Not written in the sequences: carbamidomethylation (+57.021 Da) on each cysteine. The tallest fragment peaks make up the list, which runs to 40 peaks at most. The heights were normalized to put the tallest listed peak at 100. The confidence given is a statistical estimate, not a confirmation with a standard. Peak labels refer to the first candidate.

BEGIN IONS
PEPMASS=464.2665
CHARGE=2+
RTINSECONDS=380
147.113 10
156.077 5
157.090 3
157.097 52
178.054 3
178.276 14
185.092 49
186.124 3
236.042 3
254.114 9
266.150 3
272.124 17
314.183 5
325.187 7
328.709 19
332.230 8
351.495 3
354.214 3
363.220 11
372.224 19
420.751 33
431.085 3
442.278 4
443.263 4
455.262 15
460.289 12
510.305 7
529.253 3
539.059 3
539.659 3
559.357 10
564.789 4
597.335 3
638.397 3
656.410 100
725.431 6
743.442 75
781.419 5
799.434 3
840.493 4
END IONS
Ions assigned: y_1 +K 147.113 | y_3 +GK 332.230 | y_4 +Q 460.289 | y_5 +V 559.357 | y_6 +P 656.410 | y_6(2+) 328.709 | y_7 +S 743.442 | y_7(2+) 372.224 | y_8 +P 840.493 | y_8(2+) 420.751 | b_2 +SP 185.092 | b_3 +S 272.124 | b_8 781.419 | y_4-H2O 442.278 | y_4-NH3 443.263 | y_7-H2O 725.431 | y_7-H2O(2+) 363.220 | b_3-H2O 254.114 | a_2 157.097 | prec-H2O(2+) 455.262 | int GK 186.124 | int QGK 314.183 | int PVQ 325.187 | int PVQGK 510.305
Matches: {"SPSPVQGKK": "very strong"}
PTMs: none | Bond coverage: 7 of 8 | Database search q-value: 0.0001 | Species: Homo sapiens

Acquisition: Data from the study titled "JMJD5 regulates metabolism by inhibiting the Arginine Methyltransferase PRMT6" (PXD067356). Organisms in this study: Homo sapiens and Mus musculus. Peptides were produced with trypsin as the protease. Instrument and fragmentation method: Orbitrap Fusion Lumos, HCD.